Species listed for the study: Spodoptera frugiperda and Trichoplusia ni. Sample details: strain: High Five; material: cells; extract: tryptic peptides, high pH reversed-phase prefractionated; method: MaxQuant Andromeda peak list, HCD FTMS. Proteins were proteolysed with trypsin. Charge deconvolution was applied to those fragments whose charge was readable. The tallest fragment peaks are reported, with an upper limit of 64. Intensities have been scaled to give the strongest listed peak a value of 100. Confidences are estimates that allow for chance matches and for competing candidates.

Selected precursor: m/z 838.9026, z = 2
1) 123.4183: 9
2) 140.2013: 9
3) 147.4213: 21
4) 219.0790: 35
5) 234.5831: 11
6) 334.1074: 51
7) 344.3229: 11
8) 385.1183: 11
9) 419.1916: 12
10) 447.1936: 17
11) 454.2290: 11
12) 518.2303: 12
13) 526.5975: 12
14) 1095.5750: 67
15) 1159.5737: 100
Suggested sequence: M[+15.9949]ADLAPSGTATM[+15.9949]HTIK - very likely
Molecular formula: C69H117N19O25S2
Monoisotopic mass: 1675.7909 Da
Assigned peaks: 219.0790: b2; 334.1074: b3; 447.1936: b4; 454.2290: b5-CH4SO; 518.2303: b5; 1095.5750: y11-CH4SO; 1159.5737: y11